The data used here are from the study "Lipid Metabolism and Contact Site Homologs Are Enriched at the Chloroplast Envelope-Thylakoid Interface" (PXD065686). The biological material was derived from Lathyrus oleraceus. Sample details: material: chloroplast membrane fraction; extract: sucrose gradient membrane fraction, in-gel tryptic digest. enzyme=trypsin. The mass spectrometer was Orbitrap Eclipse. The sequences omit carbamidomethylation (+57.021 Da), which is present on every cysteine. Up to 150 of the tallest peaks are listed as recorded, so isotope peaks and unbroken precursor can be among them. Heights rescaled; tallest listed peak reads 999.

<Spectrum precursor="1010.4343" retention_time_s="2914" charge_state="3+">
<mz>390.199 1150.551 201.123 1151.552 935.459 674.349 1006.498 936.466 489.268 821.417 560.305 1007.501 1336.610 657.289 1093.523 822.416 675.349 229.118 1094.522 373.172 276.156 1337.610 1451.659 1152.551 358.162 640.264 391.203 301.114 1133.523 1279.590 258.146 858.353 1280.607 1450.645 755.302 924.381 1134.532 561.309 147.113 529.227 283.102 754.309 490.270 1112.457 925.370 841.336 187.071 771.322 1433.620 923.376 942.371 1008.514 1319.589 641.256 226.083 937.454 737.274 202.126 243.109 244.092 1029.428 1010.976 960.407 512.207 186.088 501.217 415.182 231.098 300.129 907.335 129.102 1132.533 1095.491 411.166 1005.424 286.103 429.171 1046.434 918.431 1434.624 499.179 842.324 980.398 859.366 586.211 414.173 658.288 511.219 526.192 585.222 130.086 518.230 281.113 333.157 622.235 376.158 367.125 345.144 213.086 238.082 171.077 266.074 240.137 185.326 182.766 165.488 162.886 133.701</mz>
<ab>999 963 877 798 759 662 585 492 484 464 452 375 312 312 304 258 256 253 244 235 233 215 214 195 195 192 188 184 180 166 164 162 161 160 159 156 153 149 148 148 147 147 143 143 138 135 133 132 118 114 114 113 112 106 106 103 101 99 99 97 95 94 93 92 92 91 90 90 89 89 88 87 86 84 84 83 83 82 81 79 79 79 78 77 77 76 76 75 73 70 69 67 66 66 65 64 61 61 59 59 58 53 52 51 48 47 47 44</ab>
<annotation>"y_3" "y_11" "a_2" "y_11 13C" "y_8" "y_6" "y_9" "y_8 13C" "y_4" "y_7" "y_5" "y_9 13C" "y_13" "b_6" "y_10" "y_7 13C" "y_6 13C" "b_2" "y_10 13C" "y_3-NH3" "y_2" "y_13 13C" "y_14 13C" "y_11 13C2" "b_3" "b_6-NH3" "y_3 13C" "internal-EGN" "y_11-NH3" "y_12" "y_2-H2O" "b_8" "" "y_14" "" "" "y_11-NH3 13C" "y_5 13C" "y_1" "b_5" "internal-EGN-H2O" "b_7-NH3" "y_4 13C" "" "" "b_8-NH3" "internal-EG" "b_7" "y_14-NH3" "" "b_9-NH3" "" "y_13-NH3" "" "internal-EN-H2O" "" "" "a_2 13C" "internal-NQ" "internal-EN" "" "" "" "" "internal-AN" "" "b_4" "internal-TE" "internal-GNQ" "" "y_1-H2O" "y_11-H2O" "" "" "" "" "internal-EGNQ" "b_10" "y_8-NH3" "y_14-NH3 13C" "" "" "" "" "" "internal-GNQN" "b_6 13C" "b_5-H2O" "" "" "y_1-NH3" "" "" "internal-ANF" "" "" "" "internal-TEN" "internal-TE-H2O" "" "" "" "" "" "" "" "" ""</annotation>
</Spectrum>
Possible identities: {"DLEGNQNSTSTSDTENGEGSANFNAVNEK": "confident, 99%"}
Modified residues: none; Formula: C119H185N37O56; Calculated mass: 3028.2766 Da; Precursor error: +1.5 ppm; Matched intensity: 82%; Cleavages seen: 22 of 28; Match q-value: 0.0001; Protein: ALBINO3-like protein 1 (KIW84_052808, A0A9D4WQV0); Organism: Pisum sativum; Residues the ladder does not order: D1-L2, T9-S10, T11-E15